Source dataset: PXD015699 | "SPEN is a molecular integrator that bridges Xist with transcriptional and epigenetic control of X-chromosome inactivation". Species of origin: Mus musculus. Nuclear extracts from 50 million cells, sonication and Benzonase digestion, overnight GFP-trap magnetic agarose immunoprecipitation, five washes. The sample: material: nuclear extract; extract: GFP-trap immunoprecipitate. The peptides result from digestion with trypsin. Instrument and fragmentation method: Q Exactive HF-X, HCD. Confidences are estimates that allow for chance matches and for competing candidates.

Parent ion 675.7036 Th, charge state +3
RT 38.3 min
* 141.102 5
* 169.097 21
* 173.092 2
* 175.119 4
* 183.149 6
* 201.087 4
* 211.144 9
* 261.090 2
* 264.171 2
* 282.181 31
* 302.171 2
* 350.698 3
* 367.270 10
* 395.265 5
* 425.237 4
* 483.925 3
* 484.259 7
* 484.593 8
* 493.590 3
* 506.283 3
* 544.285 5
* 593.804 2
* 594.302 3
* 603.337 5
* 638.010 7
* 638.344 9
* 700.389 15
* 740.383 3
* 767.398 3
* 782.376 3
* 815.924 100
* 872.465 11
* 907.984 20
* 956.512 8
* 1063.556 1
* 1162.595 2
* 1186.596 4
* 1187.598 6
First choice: LPAIPTNRPSEPHAQLQR
How sure: fairly high
Modified residues: none
Calculated monoisotopic mass: 2024.0916 Da
Error: -1.3 ppm
From protein: Msx2-interacting protein (Spen, Q62504)
Residues: 3384-3401
Protein's organism: Mus musculus
Neutral mass: 2024.089 Da
Order not fixed by the main ion series: T6-R8, P9-E11, P12-Q17
Fragment assignments: 141.10 = PA-28 internal | 169.10 = PA internal | 175.12 = y1 | 183.15 = a2 | 211.14 = b2 | 264.17 = b3-18 | 282.18 = b3 | 367.27 = a4 | 395.27 = b4 | 425.24 = y7^2 | 638.01 = y17^3 | 638.34 = y17^3+i | 767.40 = y13^2 | 815.92 = y14^2 | 872.47 = y15^2 | 907.98 = y16^2 | 956.51 = y17^2 | 1162.60 = y10
Looks chimeric with: AEEQGAPRPLHPPPPPPVQPPPHPR, charge 4, m/z 674.61; its peaks: 201.09 = b2 | 506.28 = y4 | 603.34 = y5 | 700.39 = y6 | 1186.60 = b11